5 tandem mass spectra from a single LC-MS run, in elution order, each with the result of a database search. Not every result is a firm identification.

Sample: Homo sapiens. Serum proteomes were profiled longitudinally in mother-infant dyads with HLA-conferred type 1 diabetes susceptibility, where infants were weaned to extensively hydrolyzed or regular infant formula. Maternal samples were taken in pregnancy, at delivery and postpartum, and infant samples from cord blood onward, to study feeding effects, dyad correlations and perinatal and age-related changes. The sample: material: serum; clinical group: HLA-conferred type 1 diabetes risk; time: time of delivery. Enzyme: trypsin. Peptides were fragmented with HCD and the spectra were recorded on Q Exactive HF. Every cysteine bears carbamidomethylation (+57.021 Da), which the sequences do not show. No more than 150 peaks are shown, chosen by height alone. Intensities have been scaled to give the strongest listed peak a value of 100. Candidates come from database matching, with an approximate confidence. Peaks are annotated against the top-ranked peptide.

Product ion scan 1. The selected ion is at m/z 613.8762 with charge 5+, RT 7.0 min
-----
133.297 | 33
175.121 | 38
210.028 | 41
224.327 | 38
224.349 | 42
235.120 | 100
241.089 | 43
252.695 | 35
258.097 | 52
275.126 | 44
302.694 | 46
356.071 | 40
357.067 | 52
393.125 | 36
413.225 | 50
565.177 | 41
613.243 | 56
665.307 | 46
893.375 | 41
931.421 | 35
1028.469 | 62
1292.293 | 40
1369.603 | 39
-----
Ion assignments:
y1 175.121
b2 275.126
y3 413.225
y5 665.307
b7 893.375
y7 931.421
y8 1028.469
Candidates:
  HHSHEQHPHGHHPHAHHPHEHDTHR, probability 90%
Molecular formula: C130H173N55O35 | Matched intensity: 30% | Protein: Histidine-rich glycoprotein (HRG, P04196)

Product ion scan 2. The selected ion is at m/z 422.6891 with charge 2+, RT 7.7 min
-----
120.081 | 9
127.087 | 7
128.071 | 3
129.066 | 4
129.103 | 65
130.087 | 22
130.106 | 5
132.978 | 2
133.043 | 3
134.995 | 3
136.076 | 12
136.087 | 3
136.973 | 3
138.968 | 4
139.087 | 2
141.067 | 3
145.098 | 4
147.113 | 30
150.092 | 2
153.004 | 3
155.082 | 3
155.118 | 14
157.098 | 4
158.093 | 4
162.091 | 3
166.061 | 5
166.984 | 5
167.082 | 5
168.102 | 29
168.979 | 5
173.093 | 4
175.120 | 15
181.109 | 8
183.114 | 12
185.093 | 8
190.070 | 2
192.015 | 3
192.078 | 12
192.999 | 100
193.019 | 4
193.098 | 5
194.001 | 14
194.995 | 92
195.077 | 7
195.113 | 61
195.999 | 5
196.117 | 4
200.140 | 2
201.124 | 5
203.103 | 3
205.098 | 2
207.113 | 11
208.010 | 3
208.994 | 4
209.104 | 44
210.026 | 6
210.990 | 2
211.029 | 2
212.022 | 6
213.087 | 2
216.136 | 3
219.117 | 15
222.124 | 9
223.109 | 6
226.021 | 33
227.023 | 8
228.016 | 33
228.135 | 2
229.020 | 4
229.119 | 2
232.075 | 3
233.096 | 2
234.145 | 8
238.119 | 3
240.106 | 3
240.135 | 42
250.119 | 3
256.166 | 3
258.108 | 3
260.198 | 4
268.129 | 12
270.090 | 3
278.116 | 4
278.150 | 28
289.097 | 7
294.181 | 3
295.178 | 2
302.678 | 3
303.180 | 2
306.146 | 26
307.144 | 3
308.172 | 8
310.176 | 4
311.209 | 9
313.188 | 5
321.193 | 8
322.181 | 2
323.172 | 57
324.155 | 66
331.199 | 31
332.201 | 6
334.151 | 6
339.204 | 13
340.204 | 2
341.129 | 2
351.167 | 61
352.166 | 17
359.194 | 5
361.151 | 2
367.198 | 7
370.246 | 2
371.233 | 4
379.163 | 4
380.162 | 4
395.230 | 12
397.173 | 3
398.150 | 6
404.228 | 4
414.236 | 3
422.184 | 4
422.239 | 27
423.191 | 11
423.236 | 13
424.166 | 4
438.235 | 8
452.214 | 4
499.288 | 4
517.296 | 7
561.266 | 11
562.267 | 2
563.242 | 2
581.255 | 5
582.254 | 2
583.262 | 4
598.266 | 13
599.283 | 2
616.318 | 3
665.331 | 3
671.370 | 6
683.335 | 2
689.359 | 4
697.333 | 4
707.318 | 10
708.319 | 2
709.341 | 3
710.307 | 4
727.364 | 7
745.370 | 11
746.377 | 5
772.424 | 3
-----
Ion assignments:
y1-18 129.103
y1-17 130.087
y1-18 isotope 130.106
Imm-C(cam) 133.043
Imm-Y 136.076
y1 147.113
b2-64 183.114
a2 219.117
y2 310.176
y3 367.198
y4 438.235
y5 598.266
y6 697.333
Candidates:
  M[Oxidation]VCAGYK, probability 90%
Molecular formula: C35H57N9O11S2 | Matched intensity: 13% | Protein: Plasma kallikrein (KLKB1, P03952)

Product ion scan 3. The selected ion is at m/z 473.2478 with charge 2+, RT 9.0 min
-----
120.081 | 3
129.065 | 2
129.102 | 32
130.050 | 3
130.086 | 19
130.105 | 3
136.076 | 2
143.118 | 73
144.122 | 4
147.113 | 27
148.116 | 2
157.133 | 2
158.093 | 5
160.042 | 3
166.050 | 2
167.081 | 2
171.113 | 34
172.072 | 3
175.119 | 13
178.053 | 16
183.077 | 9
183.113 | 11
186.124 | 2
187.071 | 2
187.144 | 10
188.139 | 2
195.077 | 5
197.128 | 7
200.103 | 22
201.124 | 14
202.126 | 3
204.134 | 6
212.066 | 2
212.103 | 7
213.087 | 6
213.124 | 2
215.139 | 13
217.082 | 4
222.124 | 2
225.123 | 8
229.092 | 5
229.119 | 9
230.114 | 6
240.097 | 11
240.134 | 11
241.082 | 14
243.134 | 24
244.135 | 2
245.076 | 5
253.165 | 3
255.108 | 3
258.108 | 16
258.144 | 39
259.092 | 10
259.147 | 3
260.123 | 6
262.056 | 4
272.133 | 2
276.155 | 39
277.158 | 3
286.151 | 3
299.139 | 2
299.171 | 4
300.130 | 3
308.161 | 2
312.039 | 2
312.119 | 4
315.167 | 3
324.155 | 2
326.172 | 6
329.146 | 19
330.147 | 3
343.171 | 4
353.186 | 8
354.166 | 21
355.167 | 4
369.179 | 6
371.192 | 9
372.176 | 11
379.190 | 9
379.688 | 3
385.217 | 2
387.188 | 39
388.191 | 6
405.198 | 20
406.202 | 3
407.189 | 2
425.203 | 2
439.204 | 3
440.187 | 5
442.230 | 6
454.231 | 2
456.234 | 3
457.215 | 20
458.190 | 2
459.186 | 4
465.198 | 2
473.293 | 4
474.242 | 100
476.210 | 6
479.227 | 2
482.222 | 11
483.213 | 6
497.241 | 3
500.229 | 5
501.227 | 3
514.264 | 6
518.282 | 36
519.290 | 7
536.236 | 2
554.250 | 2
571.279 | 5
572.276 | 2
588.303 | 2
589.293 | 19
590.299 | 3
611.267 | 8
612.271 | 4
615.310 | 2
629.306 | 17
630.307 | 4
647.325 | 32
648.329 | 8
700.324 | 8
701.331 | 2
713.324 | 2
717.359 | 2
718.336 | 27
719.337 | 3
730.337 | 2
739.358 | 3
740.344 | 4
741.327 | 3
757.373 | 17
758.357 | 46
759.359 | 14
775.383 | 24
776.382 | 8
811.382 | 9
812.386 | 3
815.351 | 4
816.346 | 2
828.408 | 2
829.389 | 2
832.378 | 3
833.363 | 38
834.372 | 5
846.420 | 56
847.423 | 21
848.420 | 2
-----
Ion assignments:
y1-18 129.102
y1-17 130.086
y1-18 isotope 130.105
a2 143.118
a2 isotope 144.122
y1 147.113
y1 isotope 148.116
b2 171.113
internal AQ 200.103
internal EL-28 215.139
internal EL-18 225.123
internal QE-28 230.114
internal QE-18 240.097
internal EE-18 241.082
internal EL 243.134
internal EL isotope 244.135
internal QE 258.108
y2-18 258.144
internal EE 259.092
y2-18 isotope 259.147
y2 276.155
y2 isotope 277.158
b3 299.171
internal AQE 329.146
internal AQE isotope 330.147
internal ELE-18 354.166
internal ELE-18 isotope 355.167
internal QEL 371.192
internal ELE 372.176
y6-18^2 379.190
y6-18^2 isotope 379.688
y3-18 387.188
y3-18 isotope 388.191
y3 405.198
y3 isotope 406.202
internal AQEL 442.230
y4 518.282
y4 isotope 519.290
y5 647.325
y5 isotope 648.329
y6-18 757.373
y6-17 758.357
y6-17 isotope 759.359
y6 775.383
y6 isotope 776.382
y7-18 828.408
y7-17 829.389
y7 846.420
y7 isotope 847.423
y7 2nd isotope 848.420
Candidates:
  VAQELEEK, probability 99%
Molecular formula: C40H68N10O16 | Matched intensity: 58% | Protein: Apolipoprotein L1 (APOL1, O14791)

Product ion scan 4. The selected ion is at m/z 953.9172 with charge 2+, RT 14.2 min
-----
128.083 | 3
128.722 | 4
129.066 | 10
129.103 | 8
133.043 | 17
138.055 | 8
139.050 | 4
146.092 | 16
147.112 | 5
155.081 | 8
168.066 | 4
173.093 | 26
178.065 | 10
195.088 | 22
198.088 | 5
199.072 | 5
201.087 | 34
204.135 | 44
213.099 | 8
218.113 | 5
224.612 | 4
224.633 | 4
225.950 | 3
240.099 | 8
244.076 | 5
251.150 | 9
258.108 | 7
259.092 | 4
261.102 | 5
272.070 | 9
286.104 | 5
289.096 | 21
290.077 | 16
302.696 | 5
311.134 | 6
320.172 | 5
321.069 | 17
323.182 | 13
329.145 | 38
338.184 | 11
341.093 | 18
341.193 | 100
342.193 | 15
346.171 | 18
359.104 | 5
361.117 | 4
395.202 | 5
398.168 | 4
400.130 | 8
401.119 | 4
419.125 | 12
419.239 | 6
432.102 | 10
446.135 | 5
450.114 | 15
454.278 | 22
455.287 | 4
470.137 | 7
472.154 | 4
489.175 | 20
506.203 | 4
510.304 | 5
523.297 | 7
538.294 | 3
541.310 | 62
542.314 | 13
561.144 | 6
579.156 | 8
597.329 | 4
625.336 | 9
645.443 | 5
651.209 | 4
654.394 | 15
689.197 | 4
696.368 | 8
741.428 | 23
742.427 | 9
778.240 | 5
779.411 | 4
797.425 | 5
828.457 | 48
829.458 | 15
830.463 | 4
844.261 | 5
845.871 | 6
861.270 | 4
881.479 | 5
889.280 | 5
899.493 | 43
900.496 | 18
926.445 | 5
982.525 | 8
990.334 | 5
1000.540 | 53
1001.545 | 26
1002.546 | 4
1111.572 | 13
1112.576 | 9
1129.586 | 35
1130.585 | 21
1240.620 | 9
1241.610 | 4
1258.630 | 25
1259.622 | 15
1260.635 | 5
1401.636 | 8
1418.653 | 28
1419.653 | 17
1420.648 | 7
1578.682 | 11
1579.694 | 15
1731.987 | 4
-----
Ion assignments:
y1-18 129.103
Imm-C(cam) 133.043
y1 147.112
a2 173.093
internal HG 195.088
b2 201.087
y2 204.135
internal EQ-18 240.099
internal LH 251.150
internal EQ 258.108
internal EE 259.092
internal QC-28 261.102
internal QC 289.096
b3-18 311.134
internal SLH-18 320.172
internal CC 321.069
y3-18 323.182
b3 329.145
internal SLH 338.184
y3 341.193
y3 isotope 342.193
internal SLHG 395.202
internal CEE 419.125
internal CCE-18 432.102
internal CCE 450.114
y4 454.278
b4-17 472.154
b4 489.175
y5-18 523.297
y5 541.310
y5 isotope 542.314
internal CCEE 579.156
y6 654.394
y7 741.428
y7 isotope 742.427
b6 778.240
y8 828.457
y8 isotope 829.458
y8 2nd isotope 830.463
y9-18 881.479
b7-18 889.280
y9 899.493
y9 isotope 900.496
y10-18 982.525
b8-18 990.334
y10 1000.540
y10 isotope 1001.545
y10 2nd isotope 1002.546
y11-18 1111.572
y11-18 isotope 1112.576
y11 1129.586
y11 isotope 1130.585
y12-18 1240.620
y12 1258.630
y12 isotope 1259.622
y12 2nd isotope 1260.635
y13-17 1401.636
y13 1418.653
y13 isotope 1419.653
y13 2nd isotope 1420.648
y14 1578.682
y14 isotope 1579.694
Candidates:
  AEQCCEETASSISLHGK, probability 99%
Molecular formula: C75H123N23O31S2 | Matched intensity: 78% | Protein: Complement component C9 (C9, P02748)

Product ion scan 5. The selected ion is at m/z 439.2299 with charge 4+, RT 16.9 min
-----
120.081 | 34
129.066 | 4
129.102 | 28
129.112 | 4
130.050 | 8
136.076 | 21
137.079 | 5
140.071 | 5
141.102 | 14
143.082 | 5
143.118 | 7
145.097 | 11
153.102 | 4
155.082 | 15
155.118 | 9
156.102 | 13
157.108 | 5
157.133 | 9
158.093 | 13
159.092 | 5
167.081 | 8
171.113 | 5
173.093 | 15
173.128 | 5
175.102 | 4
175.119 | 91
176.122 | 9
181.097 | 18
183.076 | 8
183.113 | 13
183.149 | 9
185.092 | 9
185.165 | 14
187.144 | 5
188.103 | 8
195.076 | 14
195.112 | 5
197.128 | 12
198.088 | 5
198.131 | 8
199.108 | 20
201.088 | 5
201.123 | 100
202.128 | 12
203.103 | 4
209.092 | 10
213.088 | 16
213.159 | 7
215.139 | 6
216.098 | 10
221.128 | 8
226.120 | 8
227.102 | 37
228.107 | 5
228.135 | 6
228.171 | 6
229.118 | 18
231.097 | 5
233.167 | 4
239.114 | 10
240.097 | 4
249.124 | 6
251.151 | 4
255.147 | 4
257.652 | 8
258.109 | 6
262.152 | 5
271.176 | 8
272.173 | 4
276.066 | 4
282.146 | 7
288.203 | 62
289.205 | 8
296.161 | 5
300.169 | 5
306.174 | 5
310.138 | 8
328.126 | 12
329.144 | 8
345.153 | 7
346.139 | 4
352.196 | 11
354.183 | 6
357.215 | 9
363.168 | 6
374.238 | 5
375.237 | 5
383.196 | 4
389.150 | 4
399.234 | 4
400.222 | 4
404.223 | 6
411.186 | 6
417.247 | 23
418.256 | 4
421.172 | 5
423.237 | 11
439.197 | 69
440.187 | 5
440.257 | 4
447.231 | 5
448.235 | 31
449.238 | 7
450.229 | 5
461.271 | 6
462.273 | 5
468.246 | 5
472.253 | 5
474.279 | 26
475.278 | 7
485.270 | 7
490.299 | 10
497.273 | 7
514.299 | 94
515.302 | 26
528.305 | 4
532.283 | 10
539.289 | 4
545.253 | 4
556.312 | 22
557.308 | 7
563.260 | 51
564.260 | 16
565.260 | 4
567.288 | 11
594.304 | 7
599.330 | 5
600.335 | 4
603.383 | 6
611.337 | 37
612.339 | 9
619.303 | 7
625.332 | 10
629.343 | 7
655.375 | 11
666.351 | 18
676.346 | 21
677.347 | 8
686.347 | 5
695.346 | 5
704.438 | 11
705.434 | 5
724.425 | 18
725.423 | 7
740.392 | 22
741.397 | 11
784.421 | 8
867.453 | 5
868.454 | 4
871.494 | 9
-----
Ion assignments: nothing assigned
Candidates: unknown